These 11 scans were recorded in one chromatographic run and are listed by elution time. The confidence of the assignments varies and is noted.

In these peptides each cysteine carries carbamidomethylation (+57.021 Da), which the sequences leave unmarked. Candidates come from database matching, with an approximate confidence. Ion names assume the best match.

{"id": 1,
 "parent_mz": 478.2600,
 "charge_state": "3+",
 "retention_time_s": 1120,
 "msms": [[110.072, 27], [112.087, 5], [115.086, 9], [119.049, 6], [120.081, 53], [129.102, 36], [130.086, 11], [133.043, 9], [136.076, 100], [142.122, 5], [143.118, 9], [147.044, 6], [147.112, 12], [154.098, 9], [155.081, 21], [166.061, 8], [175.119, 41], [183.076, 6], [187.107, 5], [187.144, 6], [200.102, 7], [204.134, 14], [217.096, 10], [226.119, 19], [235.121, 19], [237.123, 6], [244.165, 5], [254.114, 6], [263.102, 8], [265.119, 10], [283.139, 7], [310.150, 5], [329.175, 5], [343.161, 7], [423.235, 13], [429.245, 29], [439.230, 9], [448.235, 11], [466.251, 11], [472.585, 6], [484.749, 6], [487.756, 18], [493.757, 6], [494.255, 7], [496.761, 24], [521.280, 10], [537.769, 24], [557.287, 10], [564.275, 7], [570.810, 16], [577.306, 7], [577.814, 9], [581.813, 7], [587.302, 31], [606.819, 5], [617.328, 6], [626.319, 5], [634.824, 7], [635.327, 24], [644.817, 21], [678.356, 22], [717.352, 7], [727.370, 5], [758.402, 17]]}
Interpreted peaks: 110.072: imm H, 129.102: y1-H2O, 130.086: y1-NH3, 147.112: y1, 183.076: b2-NH3, 187.107: y2-NH3, 200.102: b2, 204.134: y2, 254.114: b3-NH3, 283.139: int. PQG, 310.150: b4-H2O, 329.175: b7-H2O^2, 423.235: b5-H2O, 429.245: y4, 439.230: y8-H2O^2, 448.235: y8^2, 472.585: prec-NH3^3, 487.756: y9-H2O^2, 493.757: b10-H2O^2, 494.255: b10-H2O^2 isotope, 496.761: y9^2, 564.275: int. PHTEV, 581.813: y11^2, 617.328: y12^2, 634.824: b13-H2O^2, 758.402: y7
Proposed peptide: QAAGLPHTEVPQGK
Conf.: fairly high
Matched intensity: 35%; Backbone bonds with an ion: 8 of 13; Protein match: Golgi membrane protein 1 (GOLM1, Q8NBJ4)

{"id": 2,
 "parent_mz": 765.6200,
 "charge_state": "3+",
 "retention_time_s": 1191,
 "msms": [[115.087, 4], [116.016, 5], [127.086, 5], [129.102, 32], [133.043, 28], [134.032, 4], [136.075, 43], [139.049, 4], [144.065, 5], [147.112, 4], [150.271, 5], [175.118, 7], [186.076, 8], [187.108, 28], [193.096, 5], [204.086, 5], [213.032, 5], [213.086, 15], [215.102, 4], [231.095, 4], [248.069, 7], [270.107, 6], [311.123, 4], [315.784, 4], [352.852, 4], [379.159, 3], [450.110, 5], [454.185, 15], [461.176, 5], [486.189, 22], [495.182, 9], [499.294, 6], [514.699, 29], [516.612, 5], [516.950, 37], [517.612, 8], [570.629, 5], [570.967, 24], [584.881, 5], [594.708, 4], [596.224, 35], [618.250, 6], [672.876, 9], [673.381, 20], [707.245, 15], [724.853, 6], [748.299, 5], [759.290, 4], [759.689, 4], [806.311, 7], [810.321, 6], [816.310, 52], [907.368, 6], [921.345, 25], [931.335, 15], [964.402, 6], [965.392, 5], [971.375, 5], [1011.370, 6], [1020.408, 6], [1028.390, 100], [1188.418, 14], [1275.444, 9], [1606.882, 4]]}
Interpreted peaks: 133.043: imm C(cam), 136.075: imm Y, 175.118: y1, 187.108: int. VS, 213.086: int. PD, 248.069: int. SC, 270.107: int. PDG, 461.176: b7^2, 495.182: y3, 514.699: y8^2, 594.708: y9^2, 596.224: y4, 759.290: y5, 816.310: y6, 921.345: b7, 931.335: y7, 1011.370: y8-NH3, 1020.408: b8, 1028.390: y8, 1188.418: y9, 1275.444: y10
Proposed peptide: (+43.01)-DVKCDMEVSCPDGYTCCR
Conf.: fairly high
Matched intensity: 56%; Backbone bonds with an ion: 10 of 17; Protein match: Progranulin (GRN, P28799)

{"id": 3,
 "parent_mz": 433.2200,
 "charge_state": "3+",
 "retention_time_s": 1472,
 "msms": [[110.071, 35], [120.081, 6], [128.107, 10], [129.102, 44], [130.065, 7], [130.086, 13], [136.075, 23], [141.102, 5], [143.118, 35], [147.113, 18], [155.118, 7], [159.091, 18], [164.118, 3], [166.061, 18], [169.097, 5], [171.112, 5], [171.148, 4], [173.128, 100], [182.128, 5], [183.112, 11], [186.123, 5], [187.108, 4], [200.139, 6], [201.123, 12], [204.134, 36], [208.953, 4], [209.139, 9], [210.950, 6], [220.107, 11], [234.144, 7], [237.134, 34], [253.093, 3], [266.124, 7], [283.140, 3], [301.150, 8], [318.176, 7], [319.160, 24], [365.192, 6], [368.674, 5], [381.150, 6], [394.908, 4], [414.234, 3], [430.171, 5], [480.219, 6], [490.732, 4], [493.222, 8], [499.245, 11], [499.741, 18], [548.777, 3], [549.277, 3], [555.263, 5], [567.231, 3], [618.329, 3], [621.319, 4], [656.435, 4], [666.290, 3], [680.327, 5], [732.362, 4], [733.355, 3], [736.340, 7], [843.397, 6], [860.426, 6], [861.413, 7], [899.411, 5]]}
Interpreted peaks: 110.071: imm H, 129.102: y1-H2O, 130.086: y1-NH3, 147.113: y1, 159.091: imm W, 173.128: a2, 183.112: b2-H2O, 186.123: y2-H2O, 187.108: y2-NH3, 201.123: b2, 204.134: y2, 209.139: int. VH-CO, 237.134: int. VH, 266.124: int. HQ, 301.150: y5-NH3^2, 319.160: y3, 365.192: int. VHQ, 381.150: int. HQD, 414.234: y4-H2O, 430.171: int. QDW, 480.219: int. VHQD, 490.732: y8-H2O^2, 499.741: y8^2, 549.277: y9^2, 567.231: int. HQDW, 618.329: y5, 680.327: b6, 733.355: y6, 843.397: y7-H2O, 861.413: y7
Proposed peptide: TVVHQDWLN(+0.98)GK
Conf.: fairly high
Matched intensity: 65%; Backbone bonds with an ion: 8 of 10; Protein match: Immunoglobulin heavy constant gamma 2 (IGHG2, P01859)

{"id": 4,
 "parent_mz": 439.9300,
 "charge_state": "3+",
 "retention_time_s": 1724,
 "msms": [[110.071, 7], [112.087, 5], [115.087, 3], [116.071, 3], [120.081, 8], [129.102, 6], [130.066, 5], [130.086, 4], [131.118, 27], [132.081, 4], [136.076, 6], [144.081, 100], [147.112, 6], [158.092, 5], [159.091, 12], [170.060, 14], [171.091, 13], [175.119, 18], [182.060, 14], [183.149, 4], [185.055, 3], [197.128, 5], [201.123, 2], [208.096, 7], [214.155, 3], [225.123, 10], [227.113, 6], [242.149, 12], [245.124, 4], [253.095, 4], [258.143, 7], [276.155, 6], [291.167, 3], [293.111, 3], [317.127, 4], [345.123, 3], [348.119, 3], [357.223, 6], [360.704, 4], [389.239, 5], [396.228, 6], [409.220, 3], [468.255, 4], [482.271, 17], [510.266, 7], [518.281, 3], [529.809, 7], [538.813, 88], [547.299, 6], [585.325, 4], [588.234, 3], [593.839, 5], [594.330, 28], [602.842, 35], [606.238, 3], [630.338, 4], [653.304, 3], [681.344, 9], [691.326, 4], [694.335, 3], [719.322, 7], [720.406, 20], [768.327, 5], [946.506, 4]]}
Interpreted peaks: 112.087: imm R-NH3, 120.081: imm F, 158.092: y1-NH3, 175.119: y1, 201.123: int. LS, 214.155: a2, 225.123: b2-NH3, 242.149: b2, 245.124: y2-NH3, 357.223: int. LSR, 360.704: y6^2, 409.220: y3, 482.271: y8^2, 510.266: y4, 529.809: y9-H2O^2, 538.813: y9^2, 593.839: y10-H2O^2, 594.330: y10-NH3^2, 602.842: y10^2, 720.406: y6, 946.506: y8-NH3
Proposed peptide: LQLSRPITFSR
Conf.: fairly high
Matched intensity: 46%; Backbone bonds with an ion: 7 of 10; Protein match: Prostasin (PRSS8, Q16651)

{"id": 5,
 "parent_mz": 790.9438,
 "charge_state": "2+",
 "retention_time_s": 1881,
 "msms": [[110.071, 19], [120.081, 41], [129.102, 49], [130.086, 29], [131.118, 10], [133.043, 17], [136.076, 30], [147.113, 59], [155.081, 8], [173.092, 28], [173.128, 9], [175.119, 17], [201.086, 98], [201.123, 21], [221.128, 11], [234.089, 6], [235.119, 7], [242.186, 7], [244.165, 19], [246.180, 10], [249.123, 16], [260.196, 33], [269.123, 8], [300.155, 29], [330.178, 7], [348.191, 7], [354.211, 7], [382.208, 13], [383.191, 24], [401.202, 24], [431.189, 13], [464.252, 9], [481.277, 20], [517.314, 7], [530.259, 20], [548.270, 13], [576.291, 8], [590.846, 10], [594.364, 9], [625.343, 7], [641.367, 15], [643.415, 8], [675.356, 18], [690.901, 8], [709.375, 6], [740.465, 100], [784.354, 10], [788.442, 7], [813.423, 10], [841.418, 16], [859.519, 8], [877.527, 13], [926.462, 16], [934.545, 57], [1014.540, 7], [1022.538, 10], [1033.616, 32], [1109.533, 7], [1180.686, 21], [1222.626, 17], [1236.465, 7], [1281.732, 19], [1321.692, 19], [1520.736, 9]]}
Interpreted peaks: 110.071: imm H, 120.081: imm F, 129.102: y1-H2O, 130.086: y1-NH3, 147.113: y1, 155.081: int. PG, 173.092: a2, 173.128: int. VT-CO, 201.086: b2, 201.123: int. VT, 221.128: int. TF-CO, 235.119: int. HP, 242.186: y2-H2O, 249.123: int. TF, 260.196: y2, 269.123: int. PGN, 300.155: b3, 330.178: int. VTF-H2O, 348.191: int. VTF, 382.208: int. PGNL, 383.191: b4-H2O, 401.202: b4, 481.277: int. PGNLV, 517.314: y10^2, 530.259: b5-H2O, 548.270: b5, 590.846: y11^2, 594.364: int. PGNLVI, 641.367: y12^2, 643.415: y6, 690.901: y13^2, 709.375: b14-NH3^2, 740.465: y7, 813.423: a8, 841.418: b8, 877.527: y8, 934.545: y9, 1033.616: y10, 1109.533: b11, 1180.686: y11, 1222.626: b12, 1281.732: y12, 1321.692: b13
Proposed peptide: AEVTFVGHPGNLVIK
Conf.: high
Matched intensity: 80%; Backbone bonds with an ion: 12 of 14; Protein match: Nidogen-1 (NID1, P14543)

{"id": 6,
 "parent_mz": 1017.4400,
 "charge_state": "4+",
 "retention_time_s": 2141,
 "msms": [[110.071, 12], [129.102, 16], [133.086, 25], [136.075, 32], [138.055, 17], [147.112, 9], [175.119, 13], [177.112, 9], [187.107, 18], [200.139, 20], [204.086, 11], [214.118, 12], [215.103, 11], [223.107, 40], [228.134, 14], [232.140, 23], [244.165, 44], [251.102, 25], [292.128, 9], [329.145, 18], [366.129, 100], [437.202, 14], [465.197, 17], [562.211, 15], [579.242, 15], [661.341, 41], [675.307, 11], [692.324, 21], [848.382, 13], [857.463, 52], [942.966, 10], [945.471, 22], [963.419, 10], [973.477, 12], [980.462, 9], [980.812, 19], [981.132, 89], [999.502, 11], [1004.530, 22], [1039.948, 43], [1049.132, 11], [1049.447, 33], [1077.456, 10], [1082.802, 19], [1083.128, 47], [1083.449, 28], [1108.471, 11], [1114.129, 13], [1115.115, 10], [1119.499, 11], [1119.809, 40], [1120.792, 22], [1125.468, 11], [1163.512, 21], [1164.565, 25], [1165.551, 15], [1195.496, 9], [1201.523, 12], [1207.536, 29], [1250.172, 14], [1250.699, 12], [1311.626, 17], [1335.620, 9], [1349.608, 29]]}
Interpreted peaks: 110.071: imm H, 136.075: imm Y, 175.119: y1, 187.107: int. DV-CO, 200.139: int. NI-CO, 214.118: int. VN, 215.103: int. DV, 223.107: a2, 228.134: int. NI, 251.102: b2, 329.145: int. DVN, 366.129: b3, 437.202: a4, 465.197: b4, 562.211: b5-NH3, 579.242: b5, 661.341: y5, 675.307: b6-NH3, 692.324: b6, 848.382: y13^2, 857.463: y7, 1004.530: y8, 1039.948: y17^2, 1049.447: y27^3, 1083.128: y28^3, 1108.471: y18^2, 1163.512: y30^3, 1164.565: y9, 1201.523: y31^3, 1207.536: y20^2, 1311.626: y10
Proposed peptide: SYDVNIQTGSN(+0.98)ACNQPTHPNGDCSHFCFPVPNFQR
Conf.: very low
Not ruled out: SYDVNIQTGSNACN(+0.98)QPTHPNGDCSHFCFPVPNFQR (very low); SYDVNIQTGSNACNQPTHPNGDCSHFCFPVPNFQR with an M+1 precursor (very low); SYDVNIQTGSNACNQ(+0.98)PTHPNGDCSHFCFPVPNFQR (very low)
Protein match: Low-density lipoprotein receptor-related protein 2 (LRP2, P98164)

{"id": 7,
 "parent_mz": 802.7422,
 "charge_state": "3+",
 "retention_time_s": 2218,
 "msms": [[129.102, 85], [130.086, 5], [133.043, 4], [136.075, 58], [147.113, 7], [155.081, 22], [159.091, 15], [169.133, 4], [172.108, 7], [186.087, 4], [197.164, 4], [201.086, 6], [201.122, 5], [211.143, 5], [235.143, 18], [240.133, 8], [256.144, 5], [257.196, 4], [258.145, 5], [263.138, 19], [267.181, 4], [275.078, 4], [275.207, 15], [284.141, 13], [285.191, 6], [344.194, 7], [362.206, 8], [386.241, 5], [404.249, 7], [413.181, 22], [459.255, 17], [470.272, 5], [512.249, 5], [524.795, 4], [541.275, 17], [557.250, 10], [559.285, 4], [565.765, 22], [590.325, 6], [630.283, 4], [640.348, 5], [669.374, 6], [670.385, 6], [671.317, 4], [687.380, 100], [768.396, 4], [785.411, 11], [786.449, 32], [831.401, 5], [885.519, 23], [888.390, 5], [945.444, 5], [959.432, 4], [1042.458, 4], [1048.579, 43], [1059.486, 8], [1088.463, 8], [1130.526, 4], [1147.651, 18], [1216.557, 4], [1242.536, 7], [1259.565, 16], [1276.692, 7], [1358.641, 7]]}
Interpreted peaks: 129.102: y1-H2O, 130.086: y1-NH3, 133.043: imm C(cam), 136.075: imm Y, 147.113: y1, 159.091: imm W, 172.108: b1, 186.087: int. GQ, 201.086: int. AE, 201.122: int. SL, 235.143: int. VY-CO, 240.133: int. EK-H2O, 256.144: int. PW-CO, 257.196: a2, 258.145: int. EK, 263.138: int. VY, 267.181: b2-H2O, 275.078: int. CN, 275.207: y2, 284.141: int. PW, 285.191: b2, 344.194: y5^2, 362.206: int. VYV, 386.241: y3-H2O, 404.249: y3, 413.181: int. PWE, 459.255: int. YVVP, 470.272: b4, 512.249: int. VPWE, 524.795: y8^2, 541.275: int. PWEK, 557.250: b10-NH3^2, 565.765: b10^2, 590.325: y4, 630.283: b11^2, 669.374: y5-H2O, 670.385: b6, 687.380: y5, 785.411: b7, 786.449: y6, 885.519: y7, 945.444: b8, 1042.458: b9-NH3, 1048.579: y8, 1059.486: b9, 1130.526: b10, 1147.651: y9, 1242.536: b11-NH3, 1259.565: b11, 1276.692: y10, 1358.641: b12
Proposed peptide: (+43.01)-KLGQSLDCNAEVYVVPWEKK
Conf.: high
Matched intensity: 91%; Backbone bonds with an ion: 17 of 19; Protein match: Kininogen-1 (KNG1, P01042)

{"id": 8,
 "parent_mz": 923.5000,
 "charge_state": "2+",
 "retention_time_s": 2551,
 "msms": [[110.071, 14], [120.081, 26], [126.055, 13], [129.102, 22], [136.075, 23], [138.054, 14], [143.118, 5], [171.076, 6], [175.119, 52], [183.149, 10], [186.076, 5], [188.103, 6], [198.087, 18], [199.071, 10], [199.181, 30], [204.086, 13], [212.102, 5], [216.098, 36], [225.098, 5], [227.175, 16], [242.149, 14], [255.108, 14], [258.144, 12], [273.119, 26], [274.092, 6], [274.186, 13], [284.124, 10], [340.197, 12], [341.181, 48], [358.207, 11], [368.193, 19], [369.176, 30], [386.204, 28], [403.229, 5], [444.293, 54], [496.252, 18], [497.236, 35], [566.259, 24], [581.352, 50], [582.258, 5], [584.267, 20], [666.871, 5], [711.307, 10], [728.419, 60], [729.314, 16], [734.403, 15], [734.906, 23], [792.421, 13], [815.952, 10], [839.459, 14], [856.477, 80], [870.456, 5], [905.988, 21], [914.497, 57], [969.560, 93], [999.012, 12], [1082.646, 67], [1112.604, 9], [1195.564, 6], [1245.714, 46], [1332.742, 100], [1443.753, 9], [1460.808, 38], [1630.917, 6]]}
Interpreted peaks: 110.071: imm H, 120.081: imm F, 136.075: imm Y, 175.119: y1, 188.103: a2, 198.087: b2-H2O, 199.071: b2-NH3, 199.181: int. LL-CO, 216.098: b2, 227.175: int. LL, 242.149: int. LQ, 255.108: b3-H2O, 258.144: int. SGL, 273.119: b3, 274.186: y2, 358.207: a4, 368.193: b4-H2O, 369.176: b4-NH3, 386.204: b4, 444.293: y4, 496.252: b5-H2O, 497.236: b5-NH3, 581.352: y5, 584.267: b6-NH3, 666.871: y11^2, 728.419: y6, 815.952: y14^2, 839.459: y7-NH3, 856.477: y7, 914.497: prec-H2O^2, 969.560: y8, 1082.646: y9, 1245.714: y10, 1332.742: y11, 1460.808: y12, 1630.917: y14
Proposed peptide: QSGLQSYLLQFHGLVR
Conf.: high
Matched intensity: 77%; Backbone bonds with an ion: 13 of 15; Protein match: Endothelial protein C receptor (PROCR, Q9UNN8)

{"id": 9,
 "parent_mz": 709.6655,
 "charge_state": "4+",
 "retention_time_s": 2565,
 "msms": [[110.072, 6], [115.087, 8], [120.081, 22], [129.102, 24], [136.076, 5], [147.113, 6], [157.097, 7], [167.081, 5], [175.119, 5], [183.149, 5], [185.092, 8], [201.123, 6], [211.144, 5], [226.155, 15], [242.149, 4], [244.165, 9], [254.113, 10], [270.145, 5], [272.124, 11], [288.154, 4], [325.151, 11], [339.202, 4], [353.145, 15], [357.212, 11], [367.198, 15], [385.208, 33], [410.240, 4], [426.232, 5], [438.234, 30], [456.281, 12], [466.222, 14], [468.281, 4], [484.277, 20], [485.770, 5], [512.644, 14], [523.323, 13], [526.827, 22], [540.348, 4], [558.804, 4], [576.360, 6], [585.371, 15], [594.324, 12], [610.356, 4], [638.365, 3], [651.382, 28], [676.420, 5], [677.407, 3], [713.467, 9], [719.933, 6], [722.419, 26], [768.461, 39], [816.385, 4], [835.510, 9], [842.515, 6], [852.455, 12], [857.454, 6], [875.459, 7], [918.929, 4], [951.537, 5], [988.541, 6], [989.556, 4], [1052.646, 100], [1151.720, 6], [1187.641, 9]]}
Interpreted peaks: 157.097: int. PS-CO, 167.081: int. PS-H2O, 175.119: y1, 183.149: int. PL-CO, 185.092: int. PS, 201.123: int. SL, 211.144: int. PL, 226.155: int. PK, 242.149: int. LQ, 254.113: int. PSS-H2O, 270.145: int. SSL-H2O, 272.124: int. PSS, 288.154: int. SSL, 325.151: a4, 353.145: b4, 385.208: int. LPSS, 410.240: int. PKPS, 426.232: int. PSLQ, 438.234: b9^2, 468.281: int. PLEK, 484.277: int. PSSLV, 485.770: b10-H2O^2, 512.644: y14^3, 523.323: int. PKPSL, 526.827: y9^2, 558.804: b11^2, 576.360: y10^2, 585.371: y5, 594.324: b12^2, 610.356: int. PSLQAL, 651.382: int. PKPSLQ, 676.420: y12^2, 713.467: y6, 719.933: y13^2, 768.461: y14^2, 842.515: y7, 857.454: b9-H2O, 875.459: b9, 988.541: b10, 1052.646: y9, 1151.720: y10, 1187.641: b12
Proposed peptide: (-17.03)-QSGPLPKPSLQALPSSLVPLEKPVTLR
Conf.: high
Matched intensity: 72%; Backbone bonds with an ion: 14 of 26; Protein match: Platelet glycoprotein VI (GP6, Q9HCN6)

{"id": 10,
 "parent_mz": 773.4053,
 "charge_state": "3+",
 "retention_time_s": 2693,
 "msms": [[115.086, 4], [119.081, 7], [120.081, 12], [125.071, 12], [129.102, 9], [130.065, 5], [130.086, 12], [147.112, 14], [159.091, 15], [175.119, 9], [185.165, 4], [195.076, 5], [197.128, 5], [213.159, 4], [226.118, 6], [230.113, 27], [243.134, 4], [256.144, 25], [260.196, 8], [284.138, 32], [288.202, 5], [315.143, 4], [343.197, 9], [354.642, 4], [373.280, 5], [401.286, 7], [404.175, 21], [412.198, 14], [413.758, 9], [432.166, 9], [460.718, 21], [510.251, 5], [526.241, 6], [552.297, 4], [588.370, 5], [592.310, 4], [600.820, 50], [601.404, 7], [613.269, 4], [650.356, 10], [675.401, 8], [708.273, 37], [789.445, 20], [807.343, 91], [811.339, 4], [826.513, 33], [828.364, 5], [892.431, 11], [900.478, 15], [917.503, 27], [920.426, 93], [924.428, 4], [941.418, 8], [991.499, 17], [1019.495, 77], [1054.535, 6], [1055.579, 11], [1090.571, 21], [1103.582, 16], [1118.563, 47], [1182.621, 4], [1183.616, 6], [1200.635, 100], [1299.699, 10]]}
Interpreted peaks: 120.081: imm F, 129.102: y1-H2O, 130.086: y1-NH3, 147.112: y1, 159.091: imm W, 185.165: int. VL-CO, 197.128: int. VP, 213.159: int. VL, 256.144: int. PW-CO, 260.196: y2, 284.138: int. PW, 315.143: int. WQ, 354.642: b5^2, 373.280: y3, 404.175: b6^2, 412.198: int. PWQ, 432.166: b3, 460.718: b7^2, 510.251: b8^2, 526.241: int. PWQN, 552.297: y9^2, 588.370: y5, 592.310: y10-NH3^2, 600.820: y10^2, 613.269: int. PWQNS, 650.356: y11^2, 675.401: y6, 708.273: b5, 789.445: y7, 807.343: b6, 892.431: a7, 900.478: y8-NH3, 917.503: y8, 920.426: b7, 991.499: a8, 1019.495: b8, 1090.571: a9, 1103.582: y9, 1118.563: b9, 1182.621: y10-H2O, 1183.616: y10-NH3, 1200.635: y10, 1299.699: y11
Proposed peptide: RCDFEVLVVPWQNSSQLLK
Conf.: high
Matched intensity: 83%; Backbone bonds with an ion: 14 of 18; Protein match: Cystatin-M (CST6, Q15828)

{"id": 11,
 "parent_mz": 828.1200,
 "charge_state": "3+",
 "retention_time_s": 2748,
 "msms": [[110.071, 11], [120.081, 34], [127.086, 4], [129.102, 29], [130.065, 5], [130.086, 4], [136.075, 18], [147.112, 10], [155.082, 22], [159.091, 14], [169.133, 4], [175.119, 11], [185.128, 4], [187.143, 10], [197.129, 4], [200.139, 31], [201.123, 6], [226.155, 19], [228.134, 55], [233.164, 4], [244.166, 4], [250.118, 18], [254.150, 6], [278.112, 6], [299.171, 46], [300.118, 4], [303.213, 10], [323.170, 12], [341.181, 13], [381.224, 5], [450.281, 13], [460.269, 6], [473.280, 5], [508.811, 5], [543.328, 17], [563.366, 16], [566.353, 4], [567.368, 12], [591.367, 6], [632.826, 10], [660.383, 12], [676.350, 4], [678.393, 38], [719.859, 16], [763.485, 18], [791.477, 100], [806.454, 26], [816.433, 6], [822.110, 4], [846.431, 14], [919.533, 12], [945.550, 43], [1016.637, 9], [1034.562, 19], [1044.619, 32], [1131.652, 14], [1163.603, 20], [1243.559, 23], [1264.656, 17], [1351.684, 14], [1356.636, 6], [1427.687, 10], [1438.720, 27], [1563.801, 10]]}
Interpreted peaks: 120.081: imm F, 127.086: int. PG-CO, 129.102: y1-H2O, 130.086: y1-NH3, 147.112: y1, 155.082: int. PG, 197.129: a2, 201.123: int. IS, 254.150: int. PGV, 303.213: y2, 341.181: int. PGVS, 381.224: b3, 450.281: y3, 460.269: y7^2, 473.280: b9^2, 563.366: y4, 591.367: b5, 632.826: y10^2, 660.383: b6-H2O, 676.350: y11^2, 678.393: b6, 719.859: y12^2, 763.485: a7, 791.477: b7, 806.454: y6, 822.110: prec-H2O^3, 846.431: y15^2, 919.533: y7, 945.550: b9, 1034.562: y8, 1044.619: b10, 1131.652: b11, 1163.603: y9, 1264.656: y10, 1351.684: y11, 1438.720: y12, 1563.801: b15
Proposed peptide: (-17.03)-QLRPISLPGVSSTEDLQDLFRK
Conf.: fairly high
Matched intensity: 64%; Backbone bonds with an ion: 16 of 21; Protein match: EF-hand calcium-binding domain-containing protein 14 (EFCAB14, O75071)

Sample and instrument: Species sampled: Homo sapiens. Sample conditions: material: urine; clinical group: healthy; extract: protein fraction (ultrafiltration retentate, digested); fraction: fraction 6; method: LC-MS/MS, Q Exactive. Fragmentation was carried out by HCD.